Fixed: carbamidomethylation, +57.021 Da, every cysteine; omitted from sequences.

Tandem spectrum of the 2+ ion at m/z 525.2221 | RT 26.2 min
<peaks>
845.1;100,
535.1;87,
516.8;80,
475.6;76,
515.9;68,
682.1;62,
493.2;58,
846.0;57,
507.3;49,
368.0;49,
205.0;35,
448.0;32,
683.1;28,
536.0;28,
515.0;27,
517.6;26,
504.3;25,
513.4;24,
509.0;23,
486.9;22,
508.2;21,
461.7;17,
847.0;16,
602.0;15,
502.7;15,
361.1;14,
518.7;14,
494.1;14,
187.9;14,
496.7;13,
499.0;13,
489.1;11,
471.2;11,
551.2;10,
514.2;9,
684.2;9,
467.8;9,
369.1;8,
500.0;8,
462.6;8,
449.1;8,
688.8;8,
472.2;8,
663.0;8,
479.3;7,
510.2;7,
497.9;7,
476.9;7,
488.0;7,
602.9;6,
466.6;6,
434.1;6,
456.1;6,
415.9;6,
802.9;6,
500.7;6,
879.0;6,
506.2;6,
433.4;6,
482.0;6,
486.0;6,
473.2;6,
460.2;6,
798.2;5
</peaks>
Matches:
#1 GM[+15.9949]YFSSADR | 99%
Modifications: oxidation on M2; Molecular formula: C44H64N12O16S; Monoisotopic mass: 1048.4284 Da; Error: +1.2 ppm; Matched intensity: 47%; Backbone bonds with an ion: 6 of 8; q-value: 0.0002; Precursor neutral mass: 1048.430 Da; Residues whose order the peaks leave open: A7-R9
Ions assigned: 845.1 [y7]; 535.1 [y5]; 515.9 [precursor-18^2]; 682.1 [y6]; 846.0 [y7 isotope]; 368.0 [b3]; 205.0 [b2]; 448.0 [y4]; 683.1 [y6 isotope]; 536.0 [y5 isotope]; 515.0 [b4]; 602.0 [b5]; 361.1 [y3]; 496.7 [y8^2]; 369.1 [b3 isotope]; 449.1 [y4 isotope]; 602.9 [b5 isotope]

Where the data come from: Protease used: trypsin. Method used for fragmentation: CID. The fragment scans are low resolution (about ±0.5 m/z).